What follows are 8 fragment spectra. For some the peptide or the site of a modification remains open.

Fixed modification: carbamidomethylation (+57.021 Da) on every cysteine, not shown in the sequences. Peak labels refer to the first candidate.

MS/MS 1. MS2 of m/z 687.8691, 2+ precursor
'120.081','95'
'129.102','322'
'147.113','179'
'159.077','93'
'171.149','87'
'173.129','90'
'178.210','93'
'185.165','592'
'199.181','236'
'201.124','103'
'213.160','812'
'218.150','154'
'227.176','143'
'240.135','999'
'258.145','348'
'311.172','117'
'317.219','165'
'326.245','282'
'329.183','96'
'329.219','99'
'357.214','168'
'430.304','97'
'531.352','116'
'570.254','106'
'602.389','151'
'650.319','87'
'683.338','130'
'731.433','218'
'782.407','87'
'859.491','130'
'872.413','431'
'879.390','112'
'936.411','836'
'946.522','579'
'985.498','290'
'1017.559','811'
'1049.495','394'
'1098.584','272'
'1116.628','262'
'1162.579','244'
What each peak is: y1 +K = 147.113, y5 = 650.319, y7 +ND = 879.390, y8 +G = 936.411, y9 +L = 1049.495, y10 +L = 1162.579, b2 +VI = 213.160, b3 +L = 326.245, y1-18 = 129.102, y8-64 = 872.413, y9-64 = 985.498, y10-64 = 1098.584, a2 = 185.165
Best hit: VILLGNDDQM(+15.99)IK
Confidence: 99%

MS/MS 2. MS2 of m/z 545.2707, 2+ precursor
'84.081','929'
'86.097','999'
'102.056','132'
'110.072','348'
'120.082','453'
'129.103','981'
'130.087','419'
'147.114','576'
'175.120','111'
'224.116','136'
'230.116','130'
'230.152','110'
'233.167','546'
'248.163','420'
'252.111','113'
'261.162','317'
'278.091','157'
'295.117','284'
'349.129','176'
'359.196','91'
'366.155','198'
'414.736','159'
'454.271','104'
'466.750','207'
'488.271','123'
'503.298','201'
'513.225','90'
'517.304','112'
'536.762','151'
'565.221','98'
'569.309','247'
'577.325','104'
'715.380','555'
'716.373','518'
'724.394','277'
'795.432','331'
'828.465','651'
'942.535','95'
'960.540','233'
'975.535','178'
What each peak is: y1 +K = 147.114, y2 +T = 248.163, y5 +SLE = 577.325, y6 +F = 724.394, y7 +A = 795.432, y8^2+ +H = 466.750, y1-18 = 129.103, y1-17 = 130.087, y2-18 = 230.152, y3-18 = 359.196, K-17 immonium = 84.081, L/I immonium = 86.097, E immonium = 102.056, H immonium = 110.072, F immonium = 120.082
Best hit: (+42.01)-N(+0.98)HAFSLETK
Confidence: 85%
Alternatives: (+42.01)-NHAFSLETK picked at isotope +1, probability 5%
Either deamidation, or the instrument picked a heavier isotope.

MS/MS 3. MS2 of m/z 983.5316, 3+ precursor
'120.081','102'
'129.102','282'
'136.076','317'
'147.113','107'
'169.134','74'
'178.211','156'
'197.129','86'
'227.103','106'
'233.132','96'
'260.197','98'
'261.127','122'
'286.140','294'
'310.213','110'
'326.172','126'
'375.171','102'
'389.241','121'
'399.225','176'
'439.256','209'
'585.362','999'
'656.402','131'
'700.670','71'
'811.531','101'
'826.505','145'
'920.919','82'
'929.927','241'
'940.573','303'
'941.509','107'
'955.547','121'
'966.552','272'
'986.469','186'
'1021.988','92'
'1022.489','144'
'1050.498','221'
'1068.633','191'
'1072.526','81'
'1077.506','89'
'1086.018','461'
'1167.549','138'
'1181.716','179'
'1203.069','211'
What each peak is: nothing assigned
Best hit: unidentified

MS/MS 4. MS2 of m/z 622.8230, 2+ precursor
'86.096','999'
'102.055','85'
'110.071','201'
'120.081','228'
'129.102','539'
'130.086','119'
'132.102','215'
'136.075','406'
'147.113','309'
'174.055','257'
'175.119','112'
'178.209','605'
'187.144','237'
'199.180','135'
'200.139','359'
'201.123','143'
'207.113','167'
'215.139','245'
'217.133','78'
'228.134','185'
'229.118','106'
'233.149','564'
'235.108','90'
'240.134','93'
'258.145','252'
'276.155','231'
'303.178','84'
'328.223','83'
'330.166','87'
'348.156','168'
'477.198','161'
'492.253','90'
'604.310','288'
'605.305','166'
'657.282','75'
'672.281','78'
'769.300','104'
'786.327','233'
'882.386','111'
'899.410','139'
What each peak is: nothing assigned
Best hit: no confident match

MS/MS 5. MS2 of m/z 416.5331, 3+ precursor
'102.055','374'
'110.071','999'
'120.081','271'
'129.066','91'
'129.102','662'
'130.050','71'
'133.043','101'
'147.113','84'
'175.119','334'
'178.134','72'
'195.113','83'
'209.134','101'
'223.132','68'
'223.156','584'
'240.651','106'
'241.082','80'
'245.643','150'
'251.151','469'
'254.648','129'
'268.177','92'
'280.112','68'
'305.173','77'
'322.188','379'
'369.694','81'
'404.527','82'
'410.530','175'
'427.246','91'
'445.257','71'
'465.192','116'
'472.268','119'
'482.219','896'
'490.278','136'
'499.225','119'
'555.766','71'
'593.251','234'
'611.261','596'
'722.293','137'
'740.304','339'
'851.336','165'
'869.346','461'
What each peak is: y1 +R = 175.119, y2 +F = 322.188, y3 +C = 482.219, y4 +E = 611.261, y5 +E = 740.304, y6 +E = 869.346, y7^2+ +K = 499.225, y8^2+ +I = 555.766, b2 +HI = 251.151, b4^2+ +KE = 254.648, y3-17 = 465.192, y4-18 = 593.251, y5-18 = 722.293, y6-18 = 851.336, b4-18 = 490.278, b4-18^2+ = 245.643, a2 = 223.156, p-18^3+ = 410.530, E immonium = 102.055, H immonium = 110.071, F immonium = 120.081, C(cam) immonium = 133.043
Best hit: HIKEEECFR
Confidence: 99%

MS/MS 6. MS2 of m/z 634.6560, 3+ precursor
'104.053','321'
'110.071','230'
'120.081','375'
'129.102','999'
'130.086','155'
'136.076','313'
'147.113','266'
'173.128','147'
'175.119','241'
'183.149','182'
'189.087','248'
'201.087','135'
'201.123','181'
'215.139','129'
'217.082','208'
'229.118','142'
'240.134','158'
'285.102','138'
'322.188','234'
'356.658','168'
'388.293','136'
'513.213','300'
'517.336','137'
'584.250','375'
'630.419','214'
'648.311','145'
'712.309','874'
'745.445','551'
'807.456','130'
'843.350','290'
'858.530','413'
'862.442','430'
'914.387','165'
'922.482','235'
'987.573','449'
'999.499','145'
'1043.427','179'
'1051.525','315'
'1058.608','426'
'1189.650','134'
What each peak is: y1 +K = 147.113, y3 +KI = 388.293, y4 +E = 517.336, y5 +L = 630.419, y6 +D = 745.445, y7 +I = 858.530, y8 +E = 987.573, y9 +A = 1058.608, y10 +M = 1189.650, b2 +M(+15.99)H = 285.102, b4 +DL = 513.213, b5 +A = 584.250, b6 +Q = 712.309, b6^2+ = 356.658, b7 +M = 843.350, b8 +A = 914.387, b9 +E = 1043.427, y1-18 = 129.102, y1-17 = 130.086, b6-64 = 648.311, int AE = 201.087, int DL-28 = 201.123, int DL = 229.118, M immonium = 104.053, H immonium = 110.071
Best hit: M(+15.99)HDLAQMAEIDLEKIK picked at isotope +1
Confidence: 99%

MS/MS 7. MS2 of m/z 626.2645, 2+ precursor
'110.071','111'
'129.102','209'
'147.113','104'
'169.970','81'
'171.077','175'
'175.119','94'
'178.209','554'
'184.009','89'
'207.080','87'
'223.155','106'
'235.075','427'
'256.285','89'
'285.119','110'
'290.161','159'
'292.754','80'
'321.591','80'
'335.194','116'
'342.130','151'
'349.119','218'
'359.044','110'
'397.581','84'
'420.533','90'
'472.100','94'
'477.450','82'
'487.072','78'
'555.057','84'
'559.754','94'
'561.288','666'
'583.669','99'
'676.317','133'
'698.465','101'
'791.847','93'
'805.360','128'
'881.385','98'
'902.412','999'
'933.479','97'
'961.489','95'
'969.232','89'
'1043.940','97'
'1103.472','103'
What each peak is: y1 +K = 147.113, y3 +ST = 335.194, y5 +PE = 561.288, y6 +D = 676.317, y7 +E = 805.360, y8 +P = 902.412, b2 +M(+15.99)S = 235.075, b3 +N = 349.119, y1-18 = 129.102, b2-64 = 171.077, b3-64 = 285.119, a2 = 207.080, int PED = 342.130
Best hit: M(+15.99)SNPEDPESTK picked at isotope +1
Confidence: 99%

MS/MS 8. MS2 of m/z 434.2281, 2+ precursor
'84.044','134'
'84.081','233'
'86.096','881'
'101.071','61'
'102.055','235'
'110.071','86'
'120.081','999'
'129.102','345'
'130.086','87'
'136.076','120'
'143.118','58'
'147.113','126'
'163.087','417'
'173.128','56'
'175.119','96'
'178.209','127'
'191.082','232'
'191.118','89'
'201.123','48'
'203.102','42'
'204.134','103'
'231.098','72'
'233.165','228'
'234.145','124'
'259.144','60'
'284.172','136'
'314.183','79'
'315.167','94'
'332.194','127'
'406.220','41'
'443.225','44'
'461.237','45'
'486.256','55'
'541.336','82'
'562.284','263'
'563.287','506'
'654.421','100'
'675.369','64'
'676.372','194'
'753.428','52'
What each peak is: y1 +K = 147.113, y2 +G = 204.134, y3 +Q = 332.194, y4 +E = 461.237, y5 +T = 562.284, y6 +I = 675.369, y1-18 = 129.102, y1-17 = 130.086, y3-18 = 314.183, y3-17 = 315.167, y4-18 = 443.225, int TE-28 = 203.102, int TE = 231.098, E-18 immonium = 84.044, K-17 immonium = 84.081, L/I immonium = 86.096, Q immonium = 101.071, E immonium = 102.055, F immonium = 120.081, y5 13C = 563.287, y6 13C = 676.372
Best hit: (+42.01)-FITEQGK picked at isotope +3
Confidence: 90%

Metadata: Species: Borreliella burgdorferi. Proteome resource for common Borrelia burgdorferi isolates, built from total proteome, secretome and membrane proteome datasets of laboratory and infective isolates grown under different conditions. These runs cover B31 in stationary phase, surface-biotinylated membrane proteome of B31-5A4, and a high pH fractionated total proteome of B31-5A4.